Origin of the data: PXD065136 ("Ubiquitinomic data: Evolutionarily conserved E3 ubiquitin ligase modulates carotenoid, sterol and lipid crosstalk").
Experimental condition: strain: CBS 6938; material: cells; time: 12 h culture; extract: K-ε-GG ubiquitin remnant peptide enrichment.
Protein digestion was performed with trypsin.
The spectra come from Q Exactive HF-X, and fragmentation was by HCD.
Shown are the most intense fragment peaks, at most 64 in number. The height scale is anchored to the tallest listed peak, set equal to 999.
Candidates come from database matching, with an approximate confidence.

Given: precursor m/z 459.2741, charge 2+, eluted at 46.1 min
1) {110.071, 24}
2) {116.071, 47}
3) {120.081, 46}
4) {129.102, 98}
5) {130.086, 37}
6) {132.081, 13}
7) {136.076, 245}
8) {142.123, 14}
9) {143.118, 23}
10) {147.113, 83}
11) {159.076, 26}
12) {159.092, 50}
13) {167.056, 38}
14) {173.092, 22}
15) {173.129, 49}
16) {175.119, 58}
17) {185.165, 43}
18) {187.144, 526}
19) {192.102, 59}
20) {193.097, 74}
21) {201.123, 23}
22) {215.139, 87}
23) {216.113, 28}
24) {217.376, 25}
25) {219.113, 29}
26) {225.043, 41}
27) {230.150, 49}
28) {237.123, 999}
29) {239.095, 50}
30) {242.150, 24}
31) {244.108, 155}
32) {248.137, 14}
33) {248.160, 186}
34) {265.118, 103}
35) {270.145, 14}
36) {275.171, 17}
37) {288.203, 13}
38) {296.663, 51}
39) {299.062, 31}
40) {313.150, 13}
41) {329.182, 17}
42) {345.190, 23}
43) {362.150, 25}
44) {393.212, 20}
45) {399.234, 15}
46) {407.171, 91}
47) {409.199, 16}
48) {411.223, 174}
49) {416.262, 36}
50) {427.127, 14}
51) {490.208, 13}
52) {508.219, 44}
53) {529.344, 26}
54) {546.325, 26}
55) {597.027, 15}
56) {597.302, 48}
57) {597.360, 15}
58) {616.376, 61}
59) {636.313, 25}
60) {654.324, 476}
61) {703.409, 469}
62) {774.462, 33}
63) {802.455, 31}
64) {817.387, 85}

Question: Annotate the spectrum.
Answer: y1 = 175.12, y2 = 288.20, y3 = 416.26, y4 = 529.34, y5 = 616.38, y6 = 703.41, b2 = 215.14, y3-NH3 = 399.23, a2 = 187.14, internal SIQ = 329.18

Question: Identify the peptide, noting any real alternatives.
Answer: TLSSIQLR
Chance of being right: 0.99

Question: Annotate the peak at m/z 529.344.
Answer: The peak at m/z 529.344 comes from y4, that is, the last 4 residues (IQLR), charge 1+.